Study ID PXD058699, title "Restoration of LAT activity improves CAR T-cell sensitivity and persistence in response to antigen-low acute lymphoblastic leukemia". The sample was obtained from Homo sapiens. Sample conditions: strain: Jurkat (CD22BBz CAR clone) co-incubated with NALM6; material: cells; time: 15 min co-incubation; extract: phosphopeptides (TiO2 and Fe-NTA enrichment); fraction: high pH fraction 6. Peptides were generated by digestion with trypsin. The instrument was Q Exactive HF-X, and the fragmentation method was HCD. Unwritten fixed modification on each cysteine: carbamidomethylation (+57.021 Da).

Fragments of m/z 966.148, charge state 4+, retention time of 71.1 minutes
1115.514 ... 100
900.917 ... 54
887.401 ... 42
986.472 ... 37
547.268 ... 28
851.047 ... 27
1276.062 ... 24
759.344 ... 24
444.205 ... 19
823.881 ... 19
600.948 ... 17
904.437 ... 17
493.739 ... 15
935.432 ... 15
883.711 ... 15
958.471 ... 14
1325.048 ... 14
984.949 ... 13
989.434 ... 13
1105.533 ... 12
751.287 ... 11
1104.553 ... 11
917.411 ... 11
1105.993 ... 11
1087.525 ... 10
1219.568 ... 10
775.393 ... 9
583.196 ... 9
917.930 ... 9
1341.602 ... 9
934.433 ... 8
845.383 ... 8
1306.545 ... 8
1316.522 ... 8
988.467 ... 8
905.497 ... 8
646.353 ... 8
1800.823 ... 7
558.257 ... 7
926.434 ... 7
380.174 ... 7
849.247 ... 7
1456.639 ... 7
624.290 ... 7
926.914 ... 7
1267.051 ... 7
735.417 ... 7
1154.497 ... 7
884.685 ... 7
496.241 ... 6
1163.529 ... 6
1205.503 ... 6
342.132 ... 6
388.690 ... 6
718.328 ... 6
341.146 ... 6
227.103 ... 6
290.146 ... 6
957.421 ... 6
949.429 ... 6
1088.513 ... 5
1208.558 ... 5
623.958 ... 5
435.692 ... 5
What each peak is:
mz,ion
290.146,y2+ +DR
646.353,y5+ +VKE
775.393,y6+ +E
904.437,y7+ +E
1104.553,y9+ +SI
1219.568,y10+ +D
718.328,y12++ +SE
823.881,y14++ +PN
1800.823,y16+ +PG
900.917,y16++
600.948,y16+++
547.268,b4+
759.344,b6+ +PD
380.174,b6++
887.401,b7+ +Q
444.205,b7++
986.472,b8+ +V
493.739,b8++
1115.514,b9+ +E
558.257,b9++
1341.602,b11+ +PE
1456.639,b12+ +D
1087.525,y9-NH3+
935.432,y17-H3PO4++
1154.497,y21-H3PO4++
1325.048,y24-H3PO4++
435.692,b7-NH3++
958.471,a8+
227.103,int(EP)
341.146,int(ENP)
342.132,int(PED)
Possible identities:
1. FRENPDQVEPEDGS[+79.9663]DVS[+79.9663]PGPNSEDSIEEVKEDR, firm, 99%
Modifications: phosphorylation on S14 and phosphorylation on S17
Molecular formula: C152H235N43O71P2
Matched intensity: 64%
Source protein: Isoform 3 of Ligand-dependent corepressor (LCOR, Q96JN0-3)
Protein positions: 1261-1293
Species: Homo sapiens
Order not fixed by the main ion series: F1-N4, P5-D6, P10-E11, G13-S17, P18-G19, P20-N21, S22-E23, S25-I26, V29-E31, D32-R33